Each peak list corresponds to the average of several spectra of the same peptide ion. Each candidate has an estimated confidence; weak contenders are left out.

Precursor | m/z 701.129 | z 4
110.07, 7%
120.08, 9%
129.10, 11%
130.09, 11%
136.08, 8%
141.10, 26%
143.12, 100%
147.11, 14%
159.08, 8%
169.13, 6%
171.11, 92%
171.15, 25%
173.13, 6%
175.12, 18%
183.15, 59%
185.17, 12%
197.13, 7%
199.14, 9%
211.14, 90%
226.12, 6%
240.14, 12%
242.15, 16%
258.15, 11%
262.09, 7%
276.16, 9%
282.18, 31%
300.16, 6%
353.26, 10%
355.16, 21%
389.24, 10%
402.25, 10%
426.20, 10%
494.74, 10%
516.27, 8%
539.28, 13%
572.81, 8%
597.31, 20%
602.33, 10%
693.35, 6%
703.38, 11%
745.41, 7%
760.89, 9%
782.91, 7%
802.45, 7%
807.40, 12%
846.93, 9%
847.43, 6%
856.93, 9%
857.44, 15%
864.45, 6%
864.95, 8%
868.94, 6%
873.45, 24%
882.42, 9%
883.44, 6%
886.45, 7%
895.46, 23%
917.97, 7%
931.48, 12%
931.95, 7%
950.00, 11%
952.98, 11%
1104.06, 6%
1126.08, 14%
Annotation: y1-H2O (129.10); y1-NH3 (130.09); a2 (143.12); y1 (147.11); b2 (171.11); internal-PAA (240.14); b3 (242.15); y2-H2O (258.15); y2 (276.16); internal-APL (282.18); internal-DAL (300.16); internal-PAAD (355.16); y3 (389.24); internal-PAADA (426.20); internal-PAADAL (539.28); y12++ (693.35); y14++ (807.40); y15++ (856.93); y15++ isotope (857.44); y21++ (1126.08)
Ranking: {"AVAPLVPAADALVLDSTTLSIEQVIEK plus a potassium ion in place of a proton (+37.956 Da), site not determined": 0.90}
Protein's organism: Escherichia coli

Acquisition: The specimen is from Escherichia coli. Which fragmentation method? HCD.